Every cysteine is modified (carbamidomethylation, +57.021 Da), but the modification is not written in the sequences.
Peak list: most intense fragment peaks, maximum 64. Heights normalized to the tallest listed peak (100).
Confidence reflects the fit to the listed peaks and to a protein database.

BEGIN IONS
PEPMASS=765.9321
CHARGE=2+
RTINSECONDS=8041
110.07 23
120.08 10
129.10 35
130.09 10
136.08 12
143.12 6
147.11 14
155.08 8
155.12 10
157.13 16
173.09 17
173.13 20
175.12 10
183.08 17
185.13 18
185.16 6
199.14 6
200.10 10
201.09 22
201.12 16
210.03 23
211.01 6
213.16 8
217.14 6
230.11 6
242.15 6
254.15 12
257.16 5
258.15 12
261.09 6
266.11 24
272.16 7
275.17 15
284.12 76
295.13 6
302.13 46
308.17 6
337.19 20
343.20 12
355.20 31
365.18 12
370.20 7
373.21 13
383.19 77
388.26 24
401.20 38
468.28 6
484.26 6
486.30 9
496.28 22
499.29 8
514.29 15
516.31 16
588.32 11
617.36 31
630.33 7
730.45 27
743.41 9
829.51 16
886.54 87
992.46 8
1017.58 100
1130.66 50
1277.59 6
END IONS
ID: EATVIMGVLTQLQK - 99%
Modified residues: none
Elemental formula: C67H119N17O21S
Precursor mass error: +0.6 ppm
Explained intensity: 73%
Observed mass: 1529.850 Da
Assignments: y9 1017.58, y8 886.54, b4-18 383.19, b3-18 284.12, y10 1130.66, b3 302.13, b4 401.20, y1-18 129.10, y5 617.36, y6 730.45, y3 388.26, b5-18 496.28, b2 201.09, internal TV-28 173.13, b2-18 183.08, a2 173.09, y4 516.31, y7 829.51, internal TV 201.12, y2 275.17, b5 514.29, y1 147.11, a4 373.21, internal LTQ 343.20, internal ATV-18 254.15, y2-17 258.15, y1-17 130.09, a5 486.30, y4-17 499.29, internal VI 213.16, internal ATV 272.16, internal TQ 230.11, internal QL 242.15, internal VI-28 185.16, y2-18 257.16

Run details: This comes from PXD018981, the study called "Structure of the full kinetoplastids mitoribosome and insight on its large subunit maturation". Organisms in this study: Leishmania tarentolae and Trypanosoma cruzi cruzi. Proteolysis: trypsin. The spectra were recorded on Q Exactive.